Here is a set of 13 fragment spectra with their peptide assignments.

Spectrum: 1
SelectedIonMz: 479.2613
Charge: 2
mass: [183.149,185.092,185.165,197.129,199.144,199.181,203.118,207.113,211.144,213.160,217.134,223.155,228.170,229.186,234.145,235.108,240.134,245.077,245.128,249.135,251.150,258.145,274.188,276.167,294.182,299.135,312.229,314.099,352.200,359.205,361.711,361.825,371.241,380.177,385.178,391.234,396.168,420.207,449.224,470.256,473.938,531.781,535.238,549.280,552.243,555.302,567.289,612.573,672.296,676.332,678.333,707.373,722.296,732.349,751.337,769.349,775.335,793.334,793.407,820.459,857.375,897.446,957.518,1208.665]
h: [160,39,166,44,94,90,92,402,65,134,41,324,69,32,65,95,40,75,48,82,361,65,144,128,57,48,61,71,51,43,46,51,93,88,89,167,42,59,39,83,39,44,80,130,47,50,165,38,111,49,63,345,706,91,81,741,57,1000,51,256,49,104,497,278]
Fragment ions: [(223.155, "a2"), (251.150, "b2"), (276.167, "y2-H2O"), (294.182, "y2"), (352.200, "b3"), (391.234, "y3"), (470.256, "precursor-H2O²⁺"), (549.280, "b5-H2O"), (567.289, "b5"), (707.373, "y6"), (793.407, "b7-H2O"), (820.459, "y7"), (957.518, "precursor")]
Peptide call: HLTQSPFK
ID confidence: 99%
Could also be: none
Modified residues: none | Theoretical neutral mass: 956.5080 Da | Matched intensity: 29% | From protein: Ribosome biogenesis protein ERB1 (ERB1, Q04660)

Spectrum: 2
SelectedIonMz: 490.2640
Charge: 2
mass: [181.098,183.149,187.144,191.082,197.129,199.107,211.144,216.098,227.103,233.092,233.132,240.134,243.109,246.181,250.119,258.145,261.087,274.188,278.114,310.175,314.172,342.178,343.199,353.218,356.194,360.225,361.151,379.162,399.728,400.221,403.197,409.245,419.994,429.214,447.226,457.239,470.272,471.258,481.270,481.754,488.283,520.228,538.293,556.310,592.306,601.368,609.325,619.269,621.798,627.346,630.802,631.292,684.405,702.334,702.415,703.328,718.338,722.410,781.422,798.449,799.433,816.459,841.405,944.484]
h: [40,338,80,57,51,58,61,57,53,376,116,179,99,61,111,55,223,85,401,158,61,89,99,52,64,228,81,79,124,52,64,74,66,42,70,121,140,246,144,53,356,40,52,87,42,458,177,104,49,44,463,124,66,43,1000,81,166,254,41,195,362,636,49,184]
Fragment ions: [(216.098, "internal NT"), (243.109, "internal QN"), (246.181, "y2"), (250.119, "a2"), (261.087, "b2-NH3"), (278.114, "b2"), (342.178, "internal QNV"), (343.199, "y3-NH3"), (356.194, "internal LQN"), (360.225, "y3"), (361.151, "b3-H2O"), (379.162, "b3"), (399.728, "y7-H2O²⁺"), (400.221, "y7-NH3²⁺"), (457.239, "internal NTLQ"), (470.272, "y4-H2O"), (471.258, "y4-NH3"), (481.754, "precursor-NH3²⁺"), (488.283, "y4"), (601.368, "y5"), (684.405, "y6-H2O"), (702.415, "y6"), (798.449, "y7-H2O"), (799.433, "y7-NH3"), (816.459, "y7")]
Peptide call: YNTLQNVK
ID confidence: 99%
Could also be: none
Modified residues: none | Theoretical neutral mass: 978.5134 Da | Matched intensity: 56% | From protein: Golgin IMH1 (IMH1, Q06704)

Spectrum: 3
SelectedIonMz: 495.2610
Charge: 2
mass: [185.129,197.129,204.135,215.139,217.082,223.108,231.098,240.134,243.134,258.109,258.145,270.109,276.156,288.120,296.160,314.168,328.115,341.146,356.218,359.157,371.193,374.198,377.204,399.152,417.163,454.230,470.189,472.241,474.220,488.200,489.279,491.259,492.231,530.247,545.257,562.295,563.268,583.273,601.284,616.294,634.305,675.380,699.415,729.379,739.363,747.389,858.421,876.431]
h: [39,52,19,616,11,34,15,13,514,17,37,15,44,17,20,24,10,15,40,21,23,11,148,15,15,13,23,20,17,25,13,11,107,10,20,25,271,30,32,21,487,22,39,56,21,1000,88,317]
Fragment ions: [(185.129, "internal LA"), (215.139, "a2"), (217.082, "internal DT"), (231.098, "internal TE"), (243.134, "b2"), (258.109, "internal AAD"), (258.145, "y2-H2O"), (270.109, "internal ADT-H2O"), (276.156, "y2"), (288.120, "internal ADT"), (296.160, "internal ELA-H2O"), (314.168, "internal ELA"), (356.218, "b3"), (359.157, "internal AADT"), (371.193, "internal LAAD"), (374.198, "y7²⁺"), (377.204, "y3"), (417.163, "internal ADTE"), (474.220, "y4-H2O"), (492.231, "y4"), (545.257, "y5-H2O"), (563.268, "y5"), (616.294, "y6-H2O"), (634.305, "y6"), (729.379, "y7-H2O"), (747.389, "y7"), (858.421, "y8-H2O"), (876.431, "y8")]
Peptide call: LELAADTEK
ID confidence: 99%
Could also be: none
Modified residues: none | Theoretical neutral mass: 988.5077 Da | Matched intensity: 90% | From protein: DNA-directed RNA polymerase I subunit RPA190 (RPA190, P10964)

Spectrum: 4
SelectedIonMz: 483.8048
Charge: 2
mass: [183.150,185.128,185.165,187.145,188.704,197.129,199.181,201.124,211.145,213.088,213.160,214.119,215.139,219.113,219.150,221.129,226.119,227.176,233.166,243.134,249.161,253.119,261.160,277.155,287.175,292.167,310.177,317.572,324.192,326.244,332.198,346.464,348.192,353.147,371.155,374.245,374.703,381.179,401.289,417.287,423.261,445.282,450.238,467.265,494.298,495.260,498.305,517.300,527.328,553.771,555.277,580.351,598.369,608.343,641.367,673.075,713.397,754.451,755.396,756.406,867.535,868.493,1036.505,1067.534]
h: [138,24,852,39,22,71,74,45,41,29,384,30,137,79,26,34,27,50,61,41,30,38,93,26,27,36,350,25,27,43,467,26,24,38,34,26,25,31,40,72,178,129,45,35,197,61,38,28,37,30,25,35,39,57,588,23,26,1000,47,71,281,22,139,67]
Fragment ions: [(185.128, "internal AL"), (185.165, "a2"), (199.181, "internal LI-CO"), (213.160, "b2"), (219.113, "internal FA"), (227.176, "internal LI"), (233.166, "internal IF-CO"), (249.161, "internal LY-CO"), (261.160, "internal IF"), (277.155, "internal LY"), (292.167, "y2-H2O"), (310.177, "y2"), (326.244, "b3"), (332.198, "internal IFA"), (348.192, "internal ALY"), (374.245, "internal LIF"), (423.261, "y3"), (445.282, "internal LIFA"), (494.298, "y4"), (495.260, "internal FALY"), (641.367, "y5"), (754.451, "y6"), (867.535, "y7")]
Peptide call: VLIFALYK
ID confidence: 99%
Could also be: none
Modified residues: none | Theoretical neutral mass: 965.5950 Da | Matched intensity: 73% | From protein: ATP-dependent RNA helicase DBP3 (DBP3, P20447)

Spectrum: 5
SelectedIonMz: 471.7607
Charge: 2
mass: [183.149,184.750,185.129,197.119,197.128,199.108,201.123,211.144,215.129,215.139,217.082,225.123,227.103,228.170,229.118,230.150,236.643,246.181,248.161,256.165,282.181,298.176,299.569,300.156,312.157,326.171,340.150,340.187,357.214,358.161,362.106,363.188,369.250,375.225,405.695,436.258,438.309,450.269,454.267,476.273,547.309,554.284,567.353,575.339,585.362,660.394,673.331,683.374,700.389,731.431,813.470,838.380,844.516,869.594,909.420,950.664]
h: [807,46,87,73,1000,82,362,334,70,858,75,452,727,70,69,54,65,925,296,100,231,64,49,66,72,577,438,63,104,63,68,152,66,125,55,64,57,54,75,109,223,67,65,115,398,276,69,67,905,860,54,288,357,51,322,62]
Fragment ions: [(215.139, "a2"), (225.123, "b2-H2O"), (228.170, "y2-H2O"), (236.643, "y4²⁺"), (246.181, "y2"), (326.171, "internal DLP"), (340.150, "b3-H2O"), (340.187, "internal LPE"), (357.214, "y3-H2O"), (358.161, "b3"), (375.225, "y3"), (454.267, "y4-H2O"), (567.353, "y5-H2O"), (585.362, "y5"), (700.389, "y6"), (813.470, "y7")]
Peptide call: ELDLPEVK
ID confidence: 99%
Could also be: none
Modified residues: none | Theoretical neutral mass: 941.5070 Da | Matched intensity: 39% | From protein: DNA-directed RNA polymerase I subunit RPA43 (RPA43, P46669)

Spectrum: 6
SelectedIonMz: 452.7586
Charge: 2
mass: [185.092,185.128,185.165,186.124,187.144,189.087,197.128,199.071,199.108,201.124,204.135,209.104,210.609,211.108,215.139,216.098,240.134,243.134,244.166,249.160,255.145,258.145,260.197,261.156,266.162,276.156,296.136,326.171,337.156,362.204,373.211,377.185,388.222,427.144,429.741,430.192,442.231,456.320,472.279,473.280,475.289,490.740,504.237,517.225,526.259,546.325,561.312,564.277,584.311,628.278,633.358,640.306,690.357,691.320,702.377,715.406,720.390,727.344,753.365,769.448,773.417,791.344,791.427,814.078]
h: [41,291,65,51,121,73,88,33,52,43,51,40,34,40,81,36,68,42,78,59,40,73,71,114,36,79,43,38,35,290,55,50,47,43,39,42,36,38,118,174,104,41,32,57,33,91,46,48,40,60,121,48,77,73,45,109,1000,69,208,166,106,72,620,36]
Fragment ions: [(185.128, "b2"), (186.124, "y2-H2O"), (187.144, "internal LT-CO"), (197.128, "internal LT-H2O"), (204.135, "y2"), (215.139, "internal LT"), (216.098, "internal TGG"), (244.166, "a3"), (261.156, "y3"), (362.204, "y4"), (373.211, "internal SALT"), (475.289, "y5"), (546.325, "y6"), (633.358, "y7"), (702.377, "y8-H2O"), (720.390, "y8"), (773.417, "y9-H2O"), (791.427, "y9")]
Peptide call: IASSALTGGK
ID confidence: 99%
Could also be: none
Modified residues: none | Theoretical neutral mass: 903.5025 Da | Matched intensity: 54% | From protein: Putative pterin-4-alpha-carbinolamine dehydratase (YHL018W, P38744)

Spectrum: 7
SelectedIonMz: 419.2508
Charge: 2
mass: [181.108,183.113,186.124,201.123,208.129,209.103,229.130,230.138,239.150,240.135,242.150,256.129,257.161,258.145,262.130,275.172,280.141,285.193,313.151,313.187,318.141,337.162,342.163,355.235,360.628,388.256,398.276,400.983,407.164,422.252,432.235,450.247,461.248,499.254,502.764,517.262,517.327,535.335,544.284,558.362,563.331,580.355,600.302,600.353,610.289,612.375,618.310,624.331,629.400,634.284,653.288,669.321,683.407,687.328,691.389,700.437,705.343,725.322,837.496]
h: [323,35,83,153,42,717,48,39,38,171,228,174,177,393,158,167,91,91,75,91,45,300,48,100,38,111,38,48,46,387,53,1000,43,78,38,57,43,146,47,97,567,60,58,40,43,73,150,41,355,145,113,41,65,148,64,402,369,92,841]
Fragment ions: [(181.108, "a2"), (209.103, "b2"), (242.150, "internal LQ"), (257.161, "y2-H2O"), (258.145, "y2-NH3"), (262.130, "b3-H2O"), (275.172, "y2"), (280.141, "b3"), (313.187, "internal AAGI"), (337.162, "b4"), (355.235, "internal ILQ"), (388.256, "y3"), (422.252, "a5"), (432.235, "b5-H2O"), (450.247, "b5"), (535.335, "a6"), (558.362, "y5"), (563.331, "b6"), (612.375, "y6-NH3"), (629.400, "y6"), (683.407, "y7-NH3"), (691.389, "b7"), (700.437, "y7"), (837.496, "precursor")]
Peptide call: HAAGILQK
ID confidence: 99%
Could also be: none
Modified residues: none | Theoretical neutral mass: 836.4868 Da | Matched intensity: 71% | From protein: PX domain-containing protein LEC1 (LEC1, Q06839)

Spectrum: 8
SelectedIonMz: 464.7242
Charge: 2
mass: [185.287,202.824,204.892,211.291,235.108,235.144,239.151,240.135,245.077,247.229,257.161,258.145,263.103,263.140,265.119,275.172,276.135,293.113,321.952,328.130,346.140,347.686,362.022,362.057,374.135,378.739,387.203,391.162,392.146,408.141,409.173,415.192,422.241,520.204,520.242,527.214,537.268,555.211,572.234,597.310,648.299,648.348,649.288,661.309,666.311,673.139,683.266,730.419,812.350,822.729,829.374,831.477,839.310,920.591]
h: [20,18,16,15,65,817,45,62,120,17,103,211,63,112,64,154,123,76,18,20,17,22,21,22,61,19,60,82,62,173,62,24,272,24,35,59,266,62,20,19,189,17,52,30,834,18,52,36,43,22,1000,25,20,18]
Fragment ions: [(235.108, "internal DF-CO"), (235.144, "a2"), (245.077, "internal ED"), (257.161, "y2-H2O"), (258.145, "y2-NH3"), (263.103, "internal DF"), (263.140, "b2"), (265.119, "internal YE-CO"), (275.172, "y2"), (276.135, "internal FQ"), (293.113, "internal YE"), (374.135, "internal EDF-H2O"), (391.162, "internal DFQ"), (392.146, "internal EDF"), (408.141, "internal YED"), (415.192, "y6²⁺"), (422.241, "y3"), (520.204, "internal EDFQ"), (520.242, "y4-NH3"), (537.268, "y4"), (555.211, "internal YEDF"), (648.299, "y5-H2O"), (649.288, "y5-NH3"), (666.311, "y5"), (812.350, "y6-NH3"), (829.374, "y6")]
Peptide call: VYEDFQK
ID confidence: 99%
Could also be: none
Modified residues: none | Theoretical neutral mass: 927.4338 Da | Matched intensity: 87%

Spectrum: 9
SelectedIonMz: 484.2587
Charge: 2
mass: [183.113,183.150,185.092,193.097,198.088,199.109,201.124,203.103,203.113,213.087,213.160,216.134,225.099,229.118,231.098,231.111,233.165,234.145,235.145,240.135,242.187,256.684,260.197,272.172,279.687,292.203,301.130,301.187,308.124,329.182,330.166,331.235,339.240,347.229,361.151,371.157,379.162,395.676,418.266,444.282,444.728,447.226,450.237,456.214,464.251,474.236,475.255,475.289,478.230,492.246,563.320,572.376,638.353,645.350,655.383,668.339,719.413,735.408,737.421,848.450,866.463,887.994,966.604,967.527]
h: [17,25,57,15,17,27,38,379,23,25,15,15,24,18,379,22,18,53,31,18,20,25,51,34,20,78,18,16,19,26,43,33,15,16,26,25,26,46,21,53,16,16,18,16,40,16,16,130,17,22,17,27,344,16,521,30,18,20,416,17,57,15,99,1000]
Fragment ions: [(201.124, "y4-NH3²⁺"), (203.103, "a2"), (213.087, "b2-H2O"), (229.118, "internal EV"), (231.098, "b2"), (242.187, "y2-H2O"), (260.197, "y2"), (308.124, "internal YGS"), (329.182, "internal GSAL"), (330.166, "b3"), (331.235, "y3"), (379.162, "internal YGSA"), (418.266, "y4"), (475.255, "precursor-H2O²⁺"), (475.289, "y5"), (638.353, "y6"), (719.413, "y7-H2O"), (737.421, "y7"), (848.450, "y8-H2O"), (866.463, "y8")]
Peptide call: TEVYGSALK
ID confidence: 99%
Could also be: none
Modified residues: none | Theoretical neutral mass: 966.5022 Da | Matched intensity: 44% | From protein: DUB-associated factor 1 (DUF1, Q99247)

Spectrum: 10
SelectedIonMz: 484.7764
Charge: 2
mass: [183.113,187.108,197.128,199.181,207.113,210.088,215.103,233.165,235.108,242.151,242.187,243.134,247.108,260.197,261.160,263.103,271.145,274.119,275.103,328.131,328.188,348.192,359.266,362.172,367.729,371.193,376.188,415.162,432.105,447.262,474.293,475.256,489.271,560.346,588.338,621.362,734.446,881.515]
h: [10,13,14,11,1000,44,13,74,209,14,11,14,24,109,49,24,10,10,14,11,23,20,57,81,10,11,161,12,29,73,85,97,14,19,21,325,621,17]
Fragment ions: [(187.108, "internal DV-CO"), (207.113, "a2"), (215.103, "internal DV"), (233.165, "internal FL-CO"), (235.108, "b2"), (242.187, "y2-H2O"), (260.197, "y2"), (261.160, "internal FL"), (263.103, "internal FD"), (328.188, "internal DVL"), (348.192, "b3"), (359.266, "y3"), (362.172, "internal FDV"), (367.729, "y6²⁺"), (376.188, "internal LFD"), (474.293, "y4"), (475.256, "internal LFDV"), (621.362, "y5"), (734.446, "y6"), (881.515, "y7")]
Peptide call: SFLFDVLK
ID confidence: 99%
Could also be: none
Modified residues: none | Theoretical neutral mass: 967.5379 Da | Matched intensity: 89% | From protein: Mediator of RNA polymerase II transcription subunit 5 (NUT1, P53114)

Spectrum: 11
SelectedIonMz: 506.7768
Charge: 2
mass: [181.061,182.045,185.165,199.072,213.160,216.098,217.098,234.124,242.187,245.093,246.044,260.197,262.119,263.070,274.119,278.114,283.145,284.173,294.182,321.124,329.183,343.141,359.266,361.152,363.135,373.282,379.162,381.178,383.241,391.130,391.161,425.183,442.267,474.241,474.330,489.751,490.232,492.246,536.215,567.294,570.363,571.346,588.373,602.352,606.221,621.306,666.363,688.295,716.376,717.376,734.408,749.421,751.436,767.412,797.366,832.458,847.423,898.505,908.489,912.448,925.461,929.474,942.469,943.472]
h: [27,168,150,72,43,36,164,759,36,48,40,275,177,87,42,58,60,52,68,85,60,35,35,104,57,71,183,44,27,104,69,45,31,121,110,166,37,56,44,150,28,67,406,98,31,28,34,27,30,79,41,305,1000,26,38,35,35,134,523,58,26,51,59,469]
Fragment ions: [(216.098, "internal NT"), (234.124, "a2"), (242.187, "y2-H2O"), (245.093, "b2-NH3"), (260.197, "y2"), (262.119, "b2"), (278.114, "internal YN"), (329.183, "internal NTI"), (361.152, "internal YNT-H2O"), (373.282, "y3"), (379.162, "internal YNT"), (425.183, "b3"), (442.267, "internal NTIL"), (474.330, "y4"), (492.246, "internal YNTI"), (570.363, "y5-H2O"), (571.346, "y5-NH3"), (588.373, "y5"), (734.408, "y6-NH3"), (751.436, "y6"), (898.505, "y7")]
Peptide call: NFYNTILK
ID confidence: 99%
Could also be: none
Modified residues: none | Theoretical neutral mass: 1011.5389 Da | Matched intensity: 49% | From protein: Golgi apparatus membrane protein TVP23 (TVP23, P38962)

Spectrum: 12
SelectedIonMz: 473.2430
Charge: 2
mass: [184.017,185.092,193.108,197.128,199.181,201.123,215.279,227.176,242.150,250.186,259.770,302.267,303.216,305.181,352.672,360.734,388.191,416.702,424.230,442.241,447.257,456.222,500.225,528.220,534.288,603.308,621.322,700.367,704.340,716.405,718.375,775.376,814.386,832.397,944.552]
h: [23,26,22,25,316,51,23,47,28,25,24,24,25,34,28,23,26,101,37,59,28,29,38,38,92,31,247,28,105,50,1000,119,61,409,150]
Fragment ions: [(242.150, "b3"), (305.181, "y3"), (352.672, "y6²⁺"), (388.191, "y7²⁺"), (416.702, "y8²⁺"), (424.230, "y4-H2O"), (442.241, "y4"), (704.340, "y6"), (775.376, "y7"), (814.386, "y8-H2O"), (832.397, "y8")]
Peptide call: IGAFDHTGK
ID confidence: 99%
Could also be: none
Modified residues: none | Theoretical neutral mass: 944.4716 Da | Matched intensity: 30% | From protein: Ribosome assembly protein 4 (RSA4, P25382)

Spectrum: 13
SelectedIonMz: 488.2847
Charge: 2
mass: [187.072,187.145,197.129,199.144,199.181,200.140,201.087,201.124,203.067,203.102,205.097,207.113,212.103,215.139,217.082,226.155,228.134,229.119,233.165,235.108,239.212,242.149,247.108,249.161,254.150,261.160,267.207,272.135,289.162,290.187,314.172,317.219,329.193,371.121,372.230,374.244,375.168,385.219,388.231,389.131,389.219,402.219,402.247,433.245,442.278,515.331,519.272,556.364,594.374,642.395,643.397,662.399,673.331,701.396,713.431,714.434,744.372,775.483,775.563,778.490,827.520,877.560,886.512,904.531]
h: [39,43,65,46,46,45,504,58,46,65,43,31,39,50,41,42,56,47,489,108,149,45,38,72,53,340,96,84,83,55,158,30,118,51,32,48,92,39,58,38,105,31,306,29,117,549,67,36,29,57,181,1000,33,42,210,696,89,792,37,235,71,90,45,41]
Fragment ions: [(200.140, "internal LN-CO"), (201.087, "b2"), (228.134, "internal LN"), (233.165, "internal LF-CO"), (261.160, "internal LF"), (272.135, "y2-NH3"), (289.162, "y2"), (314.172, "b3"), (374.244, "internal LFL"), (385.219, "y3-NH3"), (402.247, "y3"), (515.331, "y4"), (662.399, "y5"), (775.483, "y6"), (886.512, "y7-H2O"), (904.531, "y7")]
Peptide call: AELFLLNR
ID confidence: 99%
Could also be: none
Modified residues: none | Theoretical neutral mass: 974.5549 Da | Matched intensity: 54% | From protein: Phosphatidylinositol 4-kinase PIK1 (PIK1, P39104)

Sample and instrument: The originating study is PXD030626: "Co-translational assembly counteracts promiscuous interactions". Species: Saccharomyces cerevisiae. The digesting enzyme was trypsin. Instrument for these spectra: Orbitrap Fusion Lumos. Peaks come from MaxQuant's processed lists, in which most multiply charged fragments are given as 1+.